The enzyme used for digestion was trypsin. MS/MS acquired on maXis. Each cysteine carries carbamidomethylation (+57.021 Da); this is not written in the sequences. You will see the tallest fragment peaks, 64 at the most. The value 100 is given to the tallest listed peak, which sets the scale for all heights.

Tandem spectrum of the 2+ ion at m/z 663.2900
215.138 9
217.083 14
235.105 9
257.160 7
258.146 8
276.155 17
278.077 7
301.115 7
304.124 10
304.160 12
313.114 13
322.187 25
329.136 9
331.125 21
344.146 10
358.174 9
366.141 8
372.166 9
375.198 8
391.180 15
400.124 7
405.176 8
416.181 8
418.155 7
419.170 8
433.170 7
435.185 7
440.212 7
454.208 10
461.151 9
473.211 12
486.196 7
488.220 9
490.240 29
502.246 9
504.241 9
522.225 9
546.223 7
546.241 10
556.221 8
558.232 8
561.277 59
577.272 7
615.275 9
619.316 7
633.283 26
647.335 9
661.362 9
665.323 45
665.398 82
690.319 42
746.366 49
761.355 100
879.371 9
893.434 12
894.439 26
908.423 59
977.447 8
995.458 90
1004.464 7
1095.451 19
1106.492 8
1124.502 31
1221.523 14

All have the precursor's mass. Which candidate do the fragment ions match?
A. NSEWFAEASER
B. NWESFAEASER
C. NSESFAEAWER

Answer: C
Number of matched b and y ions: 4 for A, 1 for B and 10 for C.

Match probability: 0.99
Annotated peaks: y6 (761.355), y8 (995.458), y7 (908.423), y4 (561.277), y5 (690.319), y9 (1124.502), y3 (490.240), b3 (331.125), int SE (217.083), b3-18 (313.114), y2 (304.160), y3-17 (473.211), int SF (235.105), y9-18 (1106.492), y8-18 (977.447), int ESFA (435.185), b4 (418.155)